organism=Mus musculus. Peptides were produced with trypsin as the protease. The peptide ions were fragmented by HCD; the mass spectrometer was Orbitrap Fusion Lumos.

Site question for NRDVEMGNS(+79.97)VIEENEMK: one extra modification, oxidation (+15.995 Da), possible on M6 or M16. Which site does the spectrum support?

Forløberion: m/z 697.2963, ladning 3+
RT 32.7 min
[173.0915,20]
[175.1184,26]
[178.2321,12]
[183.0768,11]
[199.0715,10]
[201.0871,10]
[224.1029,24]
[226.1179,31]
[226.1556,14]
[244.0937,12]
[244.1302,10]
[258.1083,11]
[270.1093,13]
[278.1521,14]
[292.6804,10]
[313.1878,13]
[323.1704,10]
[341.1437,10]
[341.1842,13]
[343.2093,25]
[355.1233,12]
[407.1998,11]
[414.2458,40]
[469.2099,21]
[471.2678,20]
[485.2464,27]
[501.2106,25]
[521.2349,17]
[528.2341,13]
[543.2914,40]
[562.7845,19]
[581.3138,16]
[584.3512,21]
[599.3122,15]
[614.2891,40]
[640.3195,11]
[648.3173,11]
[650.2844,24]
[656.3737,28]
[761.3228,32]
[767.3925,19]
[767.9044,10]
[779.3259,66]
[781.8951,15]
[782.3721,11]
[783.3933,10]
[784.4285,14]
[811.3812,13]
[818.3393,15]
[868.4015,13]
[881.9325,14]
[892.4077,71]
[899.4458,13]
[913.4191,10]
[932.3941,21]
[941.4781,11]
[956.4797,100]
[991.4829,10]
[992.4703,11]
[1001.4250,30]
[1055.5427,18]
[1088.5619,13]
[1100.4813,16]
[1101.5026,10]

The ions b6 at 761.3228, y6 at 779.3259 and y7 at 892.4077 fit M6 and not M16. The modified site is M6, giving NRDVEM(+15.99)GNS(+79.97)VIEENEMK.

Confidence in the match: 90%
Annotated peaks: 278.1521 = y2 | 407.1998 = y3 | 485.2464 = b4 | 501.2106 = b9-H3PO4++ | 521.2349 = y4 | 614.2891 = b5 | 650.2844 = y5 | 761.3228 = b6 | 779.3259 = y6 | 818.3393 = b7 | 892.4077 = y7 | 932.3941 = b8 | 991.4829 = y8 | 1001.4250 = b9-H3PO4 | 1100.4813 = b10-H3PO4